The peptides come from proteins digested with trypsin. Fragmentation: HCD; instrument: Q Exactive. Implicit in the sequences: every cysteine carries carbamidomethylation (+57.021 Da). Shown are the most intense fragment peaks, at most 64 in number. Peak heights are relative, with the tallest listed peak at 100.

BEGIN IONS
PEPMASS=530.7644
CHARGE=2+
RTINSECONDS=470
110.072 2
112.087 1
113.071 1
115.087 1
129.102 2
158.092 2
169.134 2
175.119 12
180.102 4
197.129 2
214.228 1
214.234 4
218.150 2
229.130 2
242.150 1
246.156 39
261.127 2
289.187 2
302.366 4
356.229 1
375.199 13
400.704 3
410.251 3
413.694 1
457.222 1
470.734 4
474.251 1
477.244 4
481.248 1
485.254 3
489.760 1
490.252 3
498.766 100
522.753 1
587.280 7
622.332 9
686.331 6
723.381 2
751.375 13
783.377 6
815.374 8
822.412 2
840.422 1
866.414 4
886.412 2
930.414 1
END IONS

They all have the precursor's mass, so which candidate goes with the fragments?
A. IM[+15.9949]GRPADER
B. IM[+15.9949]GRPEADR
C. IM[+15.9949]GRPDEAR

C, sequence IM[+15.9949]GRPDEAR. Matched b and y ions stand at 6 for A, 6 for B and 10 for C.

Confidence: 99%
Peaks accounted for:
498.766: p-CH4SO++
246.156: y2
375.199: y3
751.375: b7-CH4SO
175.119: y1
622.332: b6-CH4SO
815.374: b7
587.280: y5
686.331: b6
783.377: y7-NH3
400.704: y7++
410.251: b4-CH4SO
822.412: b8-CH4SO
197.129: b2-CH4SO
886.412: b8
158.092: y1-NH3
261.127: b2
229.130: y2-NH3
930.414: y8-NH3
457.222: b4-NH3
112.087: imm R-NH3
474.251: b4